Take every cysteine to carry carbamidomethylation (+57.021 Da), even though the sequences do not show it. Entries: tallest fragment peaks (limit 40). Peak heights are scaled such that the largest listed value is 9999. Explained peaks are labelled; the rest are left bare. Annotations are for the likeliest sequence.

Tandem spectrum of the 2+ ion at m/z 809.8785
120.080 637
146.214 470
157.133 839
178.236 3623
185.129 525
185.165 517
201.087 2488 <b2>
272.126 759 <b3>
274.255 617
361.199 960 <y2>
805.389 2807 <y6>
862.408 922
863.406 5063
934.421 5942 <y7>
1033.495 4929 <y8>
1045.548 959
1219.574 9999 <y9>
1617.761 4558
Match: AEAQWVESVEEWR (very strong, 99%)
Elemental formula: C72H103N19O24 | Precursor mass error: +0.1 ppm | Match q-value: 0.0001 | Neutral mass: 1617.742 Da | Residues the ladder does not order: A1-E2, S8-E11, W12-R13

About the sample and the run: The study covers Spodoptera frugiperda and Trichoplusia ni. Recorded for this sample: strain: High Five; material: cells; extract: tryptic peptides, high pH reversed-phase prefractionated; method: MaxQuant Andromeda peak list, HCD FTMS. Digestion of the proteins employed trypsin. Processing: isotope clusters collapsed and converted to charge 1; other peaks left as measured.